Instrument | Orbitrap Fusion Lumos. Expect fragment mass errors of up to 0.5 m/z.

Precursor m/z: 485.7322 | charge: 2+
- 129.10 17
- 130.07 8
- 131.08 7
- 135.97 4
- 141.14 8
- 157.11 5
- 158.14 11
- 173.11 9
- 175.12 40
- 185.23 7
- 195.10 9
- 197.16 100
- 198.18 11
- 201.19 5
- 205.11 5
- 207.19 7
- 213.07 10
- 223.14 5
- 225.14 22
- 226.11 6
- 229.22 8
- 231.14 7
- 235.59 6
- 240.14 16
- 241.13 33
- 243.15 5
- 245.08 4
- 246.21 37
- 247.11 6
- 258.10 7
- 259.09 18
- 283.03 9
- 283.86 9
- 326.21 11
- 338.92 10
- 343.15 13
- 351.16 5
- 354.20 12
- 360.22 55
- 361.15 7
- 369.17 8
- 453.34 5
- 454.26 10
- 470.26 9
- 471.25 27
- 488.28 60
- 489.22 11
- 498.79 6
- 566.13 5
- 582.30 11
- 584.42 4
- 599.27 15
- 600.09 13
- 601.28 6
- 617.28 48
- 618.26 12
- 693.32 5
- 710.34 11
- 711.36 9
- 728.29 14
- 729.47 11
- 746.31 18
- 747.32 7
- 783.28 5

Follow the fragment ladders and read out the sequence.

The precursor is at m/z 485.7322, its charge is 2+, and its neutral mass is 969.450 Da.

Take water plus a proton (19.018) as the start and read the y series from the C-terminus:
y1 175.12: +156.10 = R
y2 246.21: +71.09 = A
y3 360.22: +114.01 = N
y4 488.28: +128.06 = K/Q
y5 617.28: +129.00 = E
y6 746.31: +129.03 = E
Subtracting the last y ion from MH+: 224.15 = a gap that could be H + S

b series read N-terminus first; origin at a proton (1.007):
b2 225.14: +224.13 = a gap that could be H + S
b3 354.20: +129.06 = E

Partial sequence: [224.13]EE(K/Q)NAR.

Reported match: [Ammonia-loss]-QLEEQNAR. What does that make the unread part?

- [Ammonia-loss]-QL: calculated 224.116, observed 224.13
Total: 969.452 Da calculated, 969.450 Da from the precursor.

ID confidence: confident, 99%
Ion assignments: 197.16 is a2; 488.28 is y4; 360.22 is y3; 617.28 is y5; 175.12 is y1; 246.21 is y2; 471.25 is y4-17; 225.14 is b2; 746.31 is y6; 599.27 is y5-18; 343.15 is y3-17; 354.20 is b3; 618.26 is y5 isotope; 326.21 is a3; 158.14 is y1-17; 489.22 is y4 isotope; 229.22 is y2-17; 207.19 is b2-18; 747.32 is y6 isotope; 361.15 is y3 isotope; 157.11 is y1-18